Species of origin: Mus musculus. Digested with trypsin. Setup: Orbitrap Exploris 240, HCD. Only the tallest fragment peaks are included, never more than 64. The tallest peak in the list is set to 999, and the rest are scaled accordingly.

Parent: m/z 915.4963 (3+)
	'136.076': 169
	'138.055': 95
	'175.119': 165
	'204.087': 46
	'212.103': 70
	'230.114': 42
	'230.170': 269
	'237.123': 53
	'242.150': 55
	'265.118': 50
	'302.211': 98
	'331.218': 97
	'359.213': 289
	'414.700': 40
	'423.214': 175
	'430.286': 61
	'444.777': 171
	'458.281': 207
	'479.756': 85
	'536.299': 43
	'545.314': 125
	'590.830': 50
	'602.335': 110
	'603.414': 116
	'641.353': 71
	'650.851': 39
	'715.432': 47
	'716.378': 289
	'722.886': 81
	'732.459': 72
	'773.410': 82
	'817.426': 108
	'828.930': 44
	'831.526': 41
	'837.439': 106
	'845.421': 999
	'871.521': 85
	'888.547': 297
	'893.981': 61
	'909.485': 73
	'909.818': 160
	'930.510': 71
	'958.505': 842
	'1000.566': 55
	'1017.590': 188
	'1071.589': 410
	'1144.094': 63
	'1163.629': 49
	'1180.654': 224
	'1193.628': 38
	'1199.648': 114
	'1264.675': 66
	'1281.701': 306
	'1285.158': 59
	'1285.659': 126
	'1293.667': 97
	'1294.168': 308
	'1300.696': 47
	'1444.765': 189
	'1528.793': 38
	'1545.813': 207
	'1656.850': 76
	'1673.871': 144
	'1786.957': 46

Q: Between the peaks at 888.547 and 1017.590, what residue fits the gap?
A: The difference is 129.043, which corresponds to glutamate (E), residue mass 129.043.

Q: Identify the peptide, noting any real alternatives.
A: [TMT6plex]-EVSGNELIQTYTYEGVEAK[TMT6plex]R
Estimated probability: 99%
Alternative assignments: -

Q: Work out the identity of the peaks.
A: 136.076 (Imm-Y); 175.119 (y1); 212.103 (int QT-18); 230.114 (int QT); 230.170 (cleaved tag); 237.123 (int TY-28); 242.150 (int IQ); 265.118 (int TY); 302.211 (y3^2); 331.218 (a1); 359.213 (b1); 430.286 (a2); 444.777 (y6^2); 458.281 (b2); 545.314 (b3); 590.830 (y8^2); 602.335 (b4); 603.414 (y3); 641.353 (y9^2); 715.432 (y4-17); 716.378 (b5); 722.886 (y10^2); 732.459 (y4); 773.410 (y11^2); 817.426 (a6); 828.930 (y12-17^2); 831.526 (y5); 837.439 (y12^2); 845.421 (b6); 871.521 (y6-17); 888.547 (y6); 893.981 (y13^2); 909.485 (p-18^3); 909.818 (p-17^3); 930.510 (a7); 958.505 (b7); 1000.566 (y7-17); 1017.590 (y7); 1071.589 (b8); 1144.094 (y18^2); 1163.629 (y8-17); 1180.654 (y8); 1193.628 (y19^2); 1199.648 (b9); 1264.675 (y9-17); 1281.701 (y9); 1300.696 (b10); 1444.765 (y10); 1528.793 (y11-17); 1545.813 (y11); 1656.850 (y12-17); 1673.871 (y12); 1786.957 (y13)

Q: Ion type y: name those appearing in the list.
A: y1, y3, y4, y5, y6, y7, y8, y9, y10, y11, y12, y13, y18 and y19.